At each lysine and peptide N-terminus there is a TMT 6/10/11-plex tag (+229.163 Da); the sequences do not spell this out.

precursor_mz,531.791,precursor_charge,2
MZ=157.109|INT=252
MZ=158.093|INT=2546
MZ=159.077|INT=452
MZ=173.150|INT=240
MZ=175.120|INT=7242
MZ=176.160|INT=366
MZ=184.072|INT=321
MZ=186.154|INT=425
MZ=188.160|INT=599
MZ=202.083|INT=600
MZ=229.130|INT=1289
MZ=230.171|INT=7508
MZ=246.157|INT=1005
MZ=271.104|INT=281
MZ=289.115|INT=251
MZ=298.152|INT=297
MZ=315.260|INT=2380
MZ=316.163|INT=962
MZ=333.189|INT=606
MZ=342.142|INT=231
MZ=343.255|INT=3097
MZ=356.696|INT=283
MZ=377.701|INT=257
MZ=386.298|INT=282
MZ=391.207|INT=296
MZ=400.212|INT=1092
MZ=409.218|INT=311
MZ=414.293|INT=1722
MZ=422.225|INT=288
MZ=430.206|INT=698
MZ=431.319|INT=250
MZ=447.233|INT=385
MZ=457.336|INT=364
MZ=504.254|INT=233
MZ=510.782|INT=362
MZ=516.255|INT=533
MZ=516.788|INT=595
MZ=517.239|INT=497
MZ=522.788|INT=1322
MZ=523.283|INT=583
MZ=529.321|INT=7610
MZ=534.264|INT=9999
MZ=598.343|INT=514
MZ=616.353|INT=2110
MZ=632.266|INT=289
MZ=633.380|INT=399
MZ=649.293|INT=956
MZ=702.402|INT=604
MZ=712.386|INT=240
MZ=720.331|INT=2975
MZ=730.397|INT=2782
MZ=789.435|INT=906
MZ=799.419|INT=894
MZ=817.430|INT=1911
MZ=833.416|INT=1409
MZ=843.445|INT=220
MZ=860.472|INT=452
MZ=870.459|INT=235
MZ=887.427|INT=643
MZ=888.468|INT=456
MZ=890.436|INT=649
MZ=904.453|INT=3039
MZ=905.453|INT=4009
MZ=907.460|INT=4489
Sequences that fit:
#1 LADSNSAR [99%]
PTMs: only the fixed ones | Calculated monoisotopic mass: 1061.5668 Da | Share of listed intensity explained: 76% | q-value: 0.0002 | Protein: Apolipophorins (apolpp, Q9V496) | Protein positions: 1233-1240 | Measured neutral mass: 1061.567 Da | Residues the ladder does not order: none
Ion assignments:
ion	m/z
y1-H2O	157.109
y1-NH3	158.093
SA internal	159.077
y1	175.120
SN-H2O internal	184.072
SN internal	202.083
y2-NH3	229.130
whole tag	230.171
y2	246.157
SNS-H2O internal	271.104
SNS internal	289.115
a1	315.260
y3-NH3	316.163
y3	333.189
b1	343.255
a2	386.298
b2	414.293
y4-NH3	430.206
y4	447.233
y5-H2O	516.255
y5-NH3	517.239
precursor-H2O++	522.788
precursor-NH3++	523.283
b3	529.321
y5	534.264
b4-H2O	598.343
b4	616.353
y6-NH3	632.266
y6	649.293
a5	702.402
b5-H2O	712.386
y7	720.331
b5	730.397
a6	789.435
b6-H2O	799.419
b6	817.430
a7	860.472
b7-H2O	870.459
b7	888.468

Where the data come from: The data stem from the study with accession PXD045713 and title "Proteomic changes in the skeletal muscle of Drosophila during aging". Sample organism: Drosophila melanogaster. Experimental condition: run type: fraction series; strain: w1118; material: thorax (skeletal muscle), male; mixed conditions: age 1 week and 8 weeks; fraction: 11. Peptides were generated by digestion with trypsin. The mass spectrometer used was Orbitrap Fusion, with HCD as the fragmentation method.